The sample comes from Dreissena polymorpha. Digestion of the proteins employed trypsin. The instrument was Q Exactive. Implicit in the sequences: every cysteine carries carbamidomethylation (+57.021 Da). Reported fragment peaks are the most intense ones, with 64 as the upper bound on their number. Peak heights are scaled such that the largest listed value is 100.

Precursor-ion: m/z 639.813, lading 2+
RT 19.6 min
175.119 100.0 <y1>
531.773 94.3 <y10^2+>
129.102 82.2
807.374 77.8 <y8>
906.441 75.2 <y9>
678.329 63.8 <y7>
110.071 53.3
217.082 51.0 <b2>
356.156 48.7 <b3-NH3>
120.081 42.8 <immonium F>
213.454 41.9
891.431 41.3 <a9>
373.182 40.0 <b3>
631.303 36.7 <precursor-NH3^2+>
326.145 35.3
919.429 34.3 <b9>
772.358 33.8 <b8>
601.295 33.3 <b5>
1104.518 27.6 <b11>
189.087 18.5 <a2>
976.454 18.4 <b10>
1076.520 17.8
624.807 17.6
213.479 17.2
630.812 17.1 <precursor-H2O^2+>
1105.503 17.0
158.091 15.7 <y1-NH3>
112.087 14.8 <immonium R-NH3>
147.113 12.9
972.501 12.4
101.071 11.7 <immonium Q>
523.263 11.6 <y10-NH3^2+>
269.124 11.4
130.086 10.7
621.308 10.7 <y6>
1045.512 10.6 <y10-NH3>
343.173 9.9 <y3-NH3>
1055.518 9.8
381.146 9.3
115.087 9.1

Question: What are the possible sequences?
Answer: SERVEGGGFGQR (confident, 99%)